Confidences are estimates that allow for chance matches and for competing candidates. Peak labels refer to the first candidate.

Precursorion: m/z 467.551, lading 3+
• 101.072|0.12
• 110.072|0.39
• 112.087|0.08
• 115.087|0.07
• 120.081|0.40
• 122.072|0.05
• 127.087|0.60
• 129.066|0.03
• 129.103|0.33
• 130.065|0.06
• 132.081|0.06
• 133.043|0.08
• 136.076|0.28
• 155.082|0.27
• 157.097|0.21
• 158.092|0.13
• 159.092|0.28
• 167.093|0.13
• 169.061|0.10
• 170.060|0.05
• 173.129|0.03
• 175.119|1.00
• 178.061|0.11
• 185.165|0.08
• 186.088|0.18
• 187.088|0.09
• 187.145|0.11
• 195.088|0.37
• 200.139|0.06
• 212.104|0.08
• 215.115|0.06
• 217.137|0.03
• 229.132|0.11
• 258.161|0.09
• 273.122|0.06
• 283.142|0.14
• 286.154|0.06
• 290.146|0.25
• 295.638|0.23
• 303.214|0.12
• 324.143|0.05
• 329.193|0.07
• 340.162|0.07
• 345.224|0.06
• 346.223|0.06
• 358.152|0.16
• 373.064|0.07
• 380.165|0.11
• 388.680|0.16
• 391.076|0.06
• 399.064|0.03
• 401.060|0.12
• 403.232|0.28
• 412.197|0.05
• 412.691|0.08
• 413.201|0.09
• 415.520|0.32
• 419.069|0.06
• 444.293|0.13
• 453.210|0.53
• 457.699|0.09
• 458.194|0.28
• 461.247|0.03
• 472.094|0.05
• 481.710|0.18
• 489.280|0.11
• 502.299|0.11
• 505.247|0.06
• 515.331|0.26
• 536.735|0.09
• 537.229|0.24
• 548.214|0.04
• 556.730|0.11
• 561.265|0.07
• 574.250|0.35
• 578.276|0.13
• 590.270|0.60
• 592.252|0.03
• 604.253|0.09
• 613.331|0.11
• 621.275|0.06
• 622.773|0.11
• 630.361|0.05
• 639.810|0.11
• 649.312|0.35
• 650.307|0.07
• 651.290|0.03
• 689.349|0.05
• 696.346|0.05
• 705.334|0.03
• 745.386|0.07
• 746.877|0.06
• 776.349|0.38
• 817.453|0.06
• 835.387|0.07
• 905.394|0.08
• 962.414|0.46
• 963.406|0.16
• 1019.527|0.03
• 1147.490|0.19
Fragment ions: y(1) = 175.119, GP-CO internal = 127.087, y(4) = 590.270, y(3) = 453.210, y(7) = 962.414, imm. H = 110.072, y(5) = 776.349, y(9)++ = 574.250, a(2) = 129.103, y(10)+++ = 415.520, imm. W = 159.092, imm. Y = 136.076, GP internal = 155.082, y(2) = 290.146, y(8)-NH3++ = 537.229, y(4)++ = 295.638, b(2) = 157.097, y(9) = 1147.490, y(7)++ = 481.710, GQ internal = 186.088, y(5)++ = 388.680, PGQ internal = 283.142, y(1)-NH3 = 158.092, imm. Q = 101.072, y(10)++ = 622.773, y(5)-NH3++ = 380.165, y(8)-H2O++ = 536.735, y(6) = 905.394, imm. R-NH3 = 112.087, GPG internal = 212.104, GPGQ internal = 340.162, y(2)-NH3 = 273.122, y(11)++ = 651.290
Suggested sequence: VGPGQGEWHYDR, 0.99
Mods: none
Formula: C62H85N19O19
Calculated mass: 1399.6269 Da
Intensity explained: 57%
Organism: Dreissena polymorpha
Residues whose order the peaks leave open: G4-Q5

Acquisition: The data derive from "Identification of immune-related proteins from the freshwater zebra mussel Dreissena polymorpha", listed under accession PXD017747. The sample derives from Dreissena polymorpha. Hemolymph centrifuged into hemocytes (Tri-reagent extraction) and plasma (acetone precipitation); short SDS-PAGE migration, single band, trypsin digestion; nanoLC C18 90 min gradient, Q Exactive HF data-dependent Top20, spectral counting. Proteins were proteolysed with trypsin. What were the spectra measured on? Q Exactive HF.